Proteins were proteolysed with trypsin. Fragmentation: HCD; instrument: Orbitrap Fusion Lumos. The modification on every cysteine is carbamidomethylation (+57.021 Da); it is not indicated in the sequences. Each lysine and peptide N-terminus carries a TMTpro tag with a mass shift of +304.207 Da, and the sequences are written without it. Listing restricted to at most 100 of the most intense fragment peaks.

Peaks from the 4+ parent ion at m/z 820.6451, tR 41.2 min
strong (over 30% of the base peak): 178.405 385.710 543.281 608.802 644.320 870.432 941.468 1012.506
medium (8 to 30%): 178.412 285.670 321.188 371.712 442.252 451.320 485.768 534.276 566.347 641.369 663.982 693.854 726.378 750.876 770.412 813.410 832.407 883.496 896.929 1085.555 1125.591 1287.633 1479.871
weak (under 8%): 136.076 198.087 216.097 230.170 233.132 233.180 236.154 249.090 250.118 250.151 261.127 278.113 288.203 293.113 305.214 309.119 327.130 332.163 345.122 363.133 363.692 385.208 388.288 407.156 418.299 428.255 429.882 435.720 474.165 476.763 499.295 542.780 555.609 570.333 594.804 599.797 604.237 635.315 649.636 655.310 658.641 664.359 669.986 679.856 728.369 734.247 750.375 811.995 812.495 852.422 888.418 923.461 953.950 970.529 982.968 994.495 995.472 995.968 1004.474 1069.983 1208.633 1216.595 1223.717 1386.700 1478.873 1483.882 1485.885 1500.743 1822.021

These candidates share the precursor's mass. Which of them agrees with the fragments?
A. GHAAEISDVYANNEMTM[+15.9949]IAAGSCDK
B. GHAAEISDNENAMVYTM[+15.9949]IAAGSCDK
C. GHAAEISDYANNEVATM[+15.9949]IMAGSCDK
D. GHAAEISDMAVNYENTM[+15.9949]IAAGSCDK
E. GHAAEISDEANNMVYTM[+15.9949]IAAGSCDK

Answer: D

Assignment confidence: very strong
Peak labels: {"136.076": "imm Y", "198.087": "NT-H2O internal", "216.097": "NT internal", "233.132": "M[+15.9949]I-CO internal", "249.090": "TM[+15.9949] internal", "250.118": "NY-CO internal", "250.151": "b(2)++", "261.127": "M[+15.9949]I internal", "278.113": "NY internal", "285.670": "b(3)++", "293.113": "YE internal", "305.214": "intact tag", "321.188": "b(4)++", "332.163": "M[+15.9949]IA internal", "345.122": "NTM[+15.9949]-H2O internal", "363.133": "NTM[+15.9949] internal", "363.692": "y(3)++", "385.208": "AAEI internal", "385.710": "b(5)++", "407.156": "NYE internal", "435.720": "y(5)++", "442.252": "b(6)++", "451.320": "y(1)", "476.763": "b(7)-H2O++", "485.768": "b(7)++", "499.295": "b(2)", "534.276": "b(8)-H2O++", "543.281": "b(8)++", "566.347": "y(2)", "570.333": "b(3)", "599.797": "b(9)-H2O++", "608.802": "b(9)++", "635.315": "b(10)-H2O++", "641.369": "b(4)", "644.320": "b(10)++", "693.854": "b(11)++", "726.378": "y(3)", "750.876": "b(12)++", "770.412": "b(5)", "813.410": "y(4)", "832.407": "b(13)++", "852.422": "y(5)-H2O", "870.432": "y(5)", "883.496": "b(6)", "888.418": "b(14)-NH3++", "896.929": "b(14)++", "923.461": "y(6)-H2O", "941.468": "y(6)", "953.950": "b(15)++", "970.529": "b(7)", "994.495": "y(7)-H2O", "995.472": "y(7)-NH3", "995.968": "b(16)-NH3++", "1004.474": "b(16)++", "1012.506": "y(7)", "1085.555": "b(8)", "1125.591": "y(8)", "1208.633": "y(9)-CH4SO", "1216.595": "b(9)", "1287.633": "b(10)", "1386.700": "b(11)", "1500.743": "b(12)"}